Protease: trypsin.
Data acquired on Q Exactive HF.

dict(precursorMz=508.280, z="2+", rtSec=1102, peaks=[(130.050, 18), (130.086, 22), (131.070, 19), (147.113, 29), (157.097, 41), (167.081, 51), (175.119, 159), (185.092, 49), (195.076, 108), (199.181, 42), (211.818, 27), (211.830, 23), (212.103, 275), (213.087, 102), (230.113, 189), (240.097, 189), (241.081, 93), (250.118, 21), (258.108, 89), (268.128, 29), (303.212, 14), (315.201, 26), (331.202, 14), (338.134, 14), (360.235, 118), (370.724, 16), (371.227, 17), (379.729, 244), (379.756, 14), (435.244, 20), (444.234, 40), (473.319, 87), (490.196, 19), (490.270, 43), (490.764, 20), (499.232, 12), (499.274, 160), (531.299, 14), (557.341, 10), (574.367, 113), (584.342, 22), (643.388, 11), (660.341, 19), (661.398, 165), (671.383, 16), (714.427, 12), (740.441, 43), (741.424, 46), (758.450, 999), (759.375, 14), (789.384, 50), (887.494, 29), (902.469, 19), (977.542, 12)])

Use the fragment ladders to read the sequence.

Charge 2+ and m/z 508.280 put the neutral mass of the precursor at 1014.545 Da.

y series, C-terminal residue first, counted from water plus a proton (19.018):
y1 175.119: +156.101 = R
y2 303.212: +128.093 = K
y3 360.235: +57.023 = G
y4 473.319: +113.084 = L/I
y5 574.367: +101.048 = T
y6 661.398: +87.031 = S
y7 758.450: +97.052 = P
y8 887.494: +129.044 = E
How far from the last y ion to MH+? 128.06 = Q

Spectrum assigned to QEPSTLGKR (calc. 1014.546 Da). The masses do not tell L from I, so that choice is not read from the ladders.

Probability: 99%
Peak labels: 175.119 y1; 303.212 y2; 360.235 y3; 473.319 y4; 574.367 y5; 661.398 y6; 331.202 y6++; 758.450 y7; 379.729 y7++; 887.494 y8; 258.108 b2; 557.341 y5-NH3; 643.388 y6-H2O; 740.441 y7-H2O; 741.424 y7-NH3; 370.724 y7-H2O++; 435.244 y8-H2O++; 240.097 b2-H2O; 241.081 b2-NH3; 338.134 b3-NH3; 230.113 a2; 499.274 precursor-H2O++; 157.097 internal-PS-CO; 167.081 internal-PS-H2O; 185.092 internal-PS; 584.342 internal-PSTLGK